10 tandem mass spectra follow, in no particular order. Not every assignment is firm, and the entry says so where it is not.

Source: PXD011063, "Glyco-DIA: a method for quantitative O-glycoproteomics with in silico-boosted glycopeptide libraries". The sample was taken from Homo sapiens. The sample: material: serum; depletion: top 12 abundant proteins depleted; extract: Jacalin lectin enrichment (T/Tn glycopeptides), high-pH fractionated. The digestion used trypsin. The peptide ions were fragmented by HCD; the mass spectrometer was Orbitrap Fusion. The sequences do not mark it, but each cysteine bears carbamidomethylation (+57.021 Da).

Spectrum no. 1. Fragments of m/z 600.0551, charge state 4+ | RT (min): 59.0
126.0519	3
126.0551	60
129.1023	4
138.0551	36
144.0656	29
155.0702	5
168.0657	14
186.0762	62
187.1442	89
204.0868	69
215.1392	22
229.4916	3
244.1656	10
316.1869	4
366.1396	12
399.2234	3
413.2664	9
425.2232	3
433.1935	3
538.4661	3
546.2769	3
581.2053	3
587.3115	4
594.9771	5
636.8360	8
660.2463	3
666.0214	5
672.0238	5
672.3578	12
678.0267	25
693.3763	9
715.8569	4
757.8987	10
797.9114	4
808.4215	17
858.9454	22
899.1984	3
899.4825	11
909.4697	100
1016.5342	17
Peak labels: 129.1023 y1-H2O; 138.0551 oxonium HexNAc fragment; 144.0656 oxonium HexNAc fragment; 168.0657 oxonium HexNAc-2H2O; 186.0762 oxonium HexNAc-H2O; 187.1442 a2; 204.0868 oxonium HexNAc; 215.1392 b2; 244.1656 y2; 316.1869 b3; 366.1396 oxonium HexHexNAc; 399.2234 b4-H2O; 433.1935 internal-TTTE; 636.8360 y11++; 678.0267 Y0+++; 693.3763 y12++; 757.8987 y13++; 808.4215 y14++; 858.9454 y15++; 899.4825 y8; 909.4697 y16++; 1016.5342 Y0++
Match: TITTTEIMNKPEETAKPK and O-linked sugar of composition HexNAc1Hex1 (+365.132 Da), position not fixed by the fragments
P(correct): 0.90
Next best: nothing close

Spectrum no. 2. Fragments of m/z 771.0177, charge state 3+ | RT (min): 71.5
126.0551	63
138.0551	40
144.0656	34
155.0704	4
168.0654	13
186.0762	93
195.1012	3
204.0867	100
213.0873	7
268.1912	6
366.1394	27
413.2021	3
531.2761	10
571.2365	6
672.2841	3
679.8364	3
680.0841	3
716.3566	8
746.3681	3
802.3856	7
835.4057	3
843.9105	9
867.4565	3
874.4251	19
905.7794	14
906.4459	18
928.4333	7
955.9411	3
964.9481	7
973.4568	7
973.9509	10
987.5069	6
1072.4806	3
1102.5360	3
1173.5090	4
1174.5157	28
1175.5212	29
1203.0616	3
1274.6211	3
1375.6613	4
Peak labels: 138.0551 oxonium HexNAc fragment; 144.0656 oxonium HexNAc fragment; 168.0654 oxonium HexNAc-2H2O; 186.0762 oxonium HexNAc-H2O; 204.0867 oxonium HexNAc; 213.0873 internal-PD; 366.1394 oxonium HexHexNAc; 413.2021 internal-PDVT; 531.2761 y5; 571.2365 b6; 672.2841 b7; 746.3681 y7; 835.4057 y17-NH3++; 843.9105 y17++; 874.4251 y9; 973.4568 Y0++; 973.9509 Y0++ isotope; 987.5069 y10; 1072.4806 b11; 1102.5360 y11; 1274.6211 y13; 1375.6613 y14
Match: DGSPDVTTADIGANTPDATK and O-linked sugar of composition HexNAc1Hex1 (+365.132 Da), position not fixed by the fragments
P(correct): 0.90
Next best: nothing close

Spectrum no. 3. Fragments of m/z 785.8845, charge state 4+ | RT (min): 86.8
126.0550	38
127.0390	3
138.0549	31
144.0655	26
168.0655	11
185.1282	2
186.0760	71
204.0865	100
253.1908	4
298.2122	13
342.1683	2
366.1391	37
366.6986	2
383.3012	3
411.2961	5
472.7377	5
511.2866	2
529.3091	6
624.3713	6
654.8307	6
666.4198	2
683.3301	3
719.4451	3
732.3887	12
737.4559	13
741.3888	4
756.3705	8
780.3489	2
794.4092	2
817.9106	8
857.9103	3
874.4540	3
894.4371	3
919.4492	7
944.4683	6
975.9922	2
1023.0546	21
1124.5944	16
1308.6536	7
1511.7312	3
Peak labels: none
Match: none found

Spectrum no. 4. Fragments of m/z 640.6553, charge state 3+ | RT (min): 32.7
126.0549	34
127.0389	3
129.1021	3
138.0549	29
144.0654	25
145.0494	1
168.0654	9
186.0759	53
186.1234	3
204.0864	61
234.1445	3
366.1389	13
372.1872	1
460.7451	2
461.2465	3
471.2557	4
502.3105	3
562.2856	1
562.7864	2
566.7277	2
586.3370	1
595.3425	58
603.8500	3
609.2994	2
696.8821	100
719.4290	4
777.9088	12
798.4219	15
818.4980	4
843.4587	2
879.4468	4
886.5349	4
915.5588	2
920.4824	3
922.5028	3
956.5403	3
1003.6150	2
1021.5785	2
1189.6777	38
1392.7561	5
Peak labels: 129.1021 y1-H2O; 138.0549 oxonium HexNAc fragment; 144.0654 oxonium HexNAc fragment; 168.0654 oxonium HexNAc-2H2O; 186.0759 oxonium HexNAc-H2O; 186.1234 internal-GK; 204.0864 oxonium HexNAc; 234.1445 y2; 366.1389 oxonium HexHexNAc; 372.1872 b4; 471.2557 b5; 502.3105 y10++; 595.3425 Y0++; 696.8821 Y1++; 719.4290 y7; 818.4980 y8; 843.4587 b9; 956.5403 b10; 1003.6150 y10; 1189.6777 Y0; 1392.7561 Y1
Match: GEGKVATTVISK and O-linked sugar of composition HexNAc2Hex2 (+730.264 Da), position not fixed by the fragments
P(correct): 0.90
Next best: nothing close

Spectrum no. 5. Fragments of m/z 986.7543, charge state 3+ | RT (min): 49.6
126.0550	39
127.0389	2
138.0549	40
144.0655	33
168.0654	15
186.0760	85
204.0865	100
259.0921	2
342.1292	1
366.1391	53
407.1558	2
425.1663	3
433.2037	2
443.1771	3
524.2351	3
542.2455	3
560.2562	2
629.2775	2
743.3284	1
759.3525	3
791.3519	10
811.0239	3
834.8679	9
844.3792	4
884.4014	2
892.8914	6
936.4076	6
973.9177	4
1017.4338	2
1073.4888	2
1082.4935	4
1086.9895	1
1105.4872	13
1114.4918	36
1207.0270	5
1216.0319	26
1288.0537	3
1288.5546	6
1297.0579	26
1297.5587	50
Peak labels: none
Match: unassigned

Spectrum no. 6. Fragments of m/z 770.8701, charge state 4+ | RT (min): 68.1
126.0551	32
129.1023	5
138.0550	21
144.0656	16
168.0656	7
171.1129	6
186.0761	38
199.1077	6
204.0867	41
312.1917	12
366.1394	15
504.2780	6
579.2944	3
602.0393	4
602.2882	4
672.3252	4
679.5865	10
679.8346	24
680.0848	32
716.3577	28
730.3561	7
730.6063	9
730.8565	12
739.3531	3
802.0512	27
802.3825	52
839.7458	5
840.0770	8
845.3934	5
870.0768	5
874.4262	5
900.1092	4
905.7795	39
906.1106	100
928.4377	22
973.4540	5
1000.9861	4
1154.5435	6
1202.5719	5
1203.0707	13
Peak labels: none
Match: unknown

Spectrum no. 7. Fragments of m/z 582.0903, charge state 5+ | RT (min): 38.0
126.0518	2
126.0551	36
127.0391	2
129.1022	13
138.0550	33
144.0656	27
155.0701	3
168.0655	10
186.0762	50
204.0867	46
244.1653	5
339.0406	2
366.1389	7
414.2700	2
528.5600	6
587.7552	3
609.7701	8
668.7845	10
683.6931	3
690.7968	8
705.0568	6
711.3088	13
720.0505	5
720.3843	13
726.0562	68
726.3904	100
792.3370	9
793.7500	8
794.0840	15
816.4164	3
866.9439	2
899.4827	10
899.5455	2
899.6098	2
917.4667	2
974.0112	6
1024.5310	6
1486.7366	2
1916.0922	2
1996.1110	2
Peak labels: none
Match: none found

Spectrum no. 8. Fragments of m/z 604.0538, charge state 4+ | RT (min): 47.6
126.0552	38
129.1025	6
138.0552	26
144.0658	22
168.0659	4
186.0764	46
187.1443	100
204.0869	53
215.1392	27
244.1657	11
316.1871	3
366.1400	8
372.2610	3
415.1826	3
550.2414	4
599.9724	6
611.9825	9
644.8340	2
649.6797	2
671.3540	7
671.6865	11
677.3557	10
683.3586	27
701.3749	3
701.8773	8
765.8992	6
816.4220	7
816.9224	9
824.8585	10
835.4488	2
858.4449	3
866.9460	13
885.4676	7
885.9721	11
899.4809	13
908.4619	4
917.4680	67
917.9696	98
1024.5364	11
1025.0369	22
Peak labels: 129.1025 y1-H2O; 138.0552 oxonium HexNAc fragment; 144.0658 oxonium HexNAc fragment; 168.0659 oxonium HexNAc-2H2O; 186.0764 oxonium HexNAc-H2O; 187.1443 a2; 204.0869 oxonium HexNAc; 215.1392 b2; 244.1657 y2; 316.1871 b3; 366.1400 oxonium HexHexNAc; 372.2610 y3; 611.9825 y16+++; 644.8340 y11++; 649.6797 y17+++; 683.3586 Y0+++; 701.3749 y12++; 765.8992 y13++; 816.4220 y14++; 816.9224 y14++ isotope; 866.9460 y15++; 885.4676 y16-CH4SO++; 885.9721 y16-CH4SO++ isotope; 899.4809 y8; 908.4619 y16-H2O++; 917.4680 y16++; 917.9696 y16++ isotope; 1024.5364 Y0++; 1025.0369 Y0++ isotope
Match: TITTTEIM(+15.99)NKPEETAKPK plus O-linked sugar of composition HexNAc1Hex1 (+365.132 Da), site not determined
P(correct): 0.90
Next best: nothing close

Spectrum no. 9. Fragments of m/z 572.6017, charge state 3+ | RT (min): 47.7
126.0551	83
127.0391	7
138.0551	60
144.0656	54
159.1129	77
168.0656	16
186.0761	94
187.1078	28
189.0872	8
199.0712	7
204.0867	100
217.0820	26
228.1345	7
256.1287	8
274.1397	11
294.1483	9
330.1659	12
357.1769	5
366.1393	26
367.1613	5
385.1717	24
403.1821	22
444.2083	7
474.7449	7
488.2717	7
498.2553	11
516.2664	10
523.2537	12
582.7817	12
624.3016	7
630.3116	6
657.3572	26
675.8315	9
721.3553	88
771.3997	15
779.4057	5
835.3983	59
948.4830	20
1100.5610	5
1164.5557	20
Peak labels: 138.0551 oxonium HexNAc fragment; 144.0656 oxonium HexNAc fragment; 159.1129 a2; 168.0656 oxonium HexNAc-2H2O; 186.0761 oxonium HexNAc-H2O; 187.1078 b2; 189.0872 internal-SE-CO; 199.0712 internal-SE-H2O; 204.0867 oxonium HexNAc; 217.0820 internal-SE; 228.1345 internal-IN; 256.1287 b3-H2O; 274.1397 b3; 294.1483 y2; 330.1659 internal-SEI; 357.1769 internal-EIN; 366.1393 oxonium HexHexNAc; 385.1717 b4-H2O; 403.1821 b4; 444.2083 internal-SEIN; 474.7449 y8++; 488.2717 a5; 498.2553 b5-H2O; 516.2664 b5; 523.2537 y4; 582.7817 y10++; 624.3016 y5; 630.3116 b6; 657.3572 y6-CH4SO; 675.8315 Y0++; 721.3553 y6; 771.3997 y7-CH4SO; 835.3983 y7; 948.4830 y8; 1100.5610 y10-CH4SO; 1164.5557 y10
Match: SVSEINPTTQM(+15.99)K + O-linked sugar of composition HexNAc1Hex1 (+365.132 Da) (site open)
P(correct): 0.90
Next best: nothing close

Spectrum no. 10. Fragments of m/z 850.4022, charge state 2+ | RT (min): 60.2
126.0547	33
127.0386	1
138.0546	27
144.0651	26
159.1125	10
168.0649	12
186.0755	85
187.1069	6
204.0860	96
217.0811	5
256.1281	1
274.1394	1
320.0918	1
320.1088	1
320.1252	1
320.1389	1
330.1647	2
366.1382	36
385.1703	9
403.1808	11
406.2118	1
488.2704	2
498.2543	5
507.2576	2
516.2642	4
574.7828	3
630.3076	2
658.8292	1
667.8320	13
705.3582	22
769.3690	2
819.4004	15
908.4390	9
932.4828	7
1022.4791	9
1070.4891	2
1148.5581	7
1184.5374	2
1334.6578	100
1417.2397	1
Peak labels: 138.0546 oxonium HexNAc fragment; 144.0651 oxonium HexNAc fragment; 159.1125 a2; 168.0649 oxonium HexNAc-2H2O; 186.0755 oxonium HexNAc-H2O; 187.1069 b2; 204.0860 oxonium HexNAc; 217.0811 internal-SE; 256.1281 b3-H2O; 274.1394 b3; 330.1647 internal-SEI; 366.1382 oxonium HexHexNAc; 385.1703 b4-H2O; 403.1808 b4; 406.2118 y3; 488.2704 a5; 498.2543 b5-H2O; 507.2576 y4; 516.2642 b5; 574.7828 y10++; 630.3076 b6; 667.8320 Y0++; 705.3582 y6; 769.3690 Y1++; 819.4004 y7; 932.4828 y8; 1148.5581 y10; 1334.6578 Y0
Match: SVSEINPTTQMK and O-linked sugar of composition HexNAc1Hex1 (+365.132 Da), position not fixed by the fragments
P(correct): 0.90
Next best: nothing close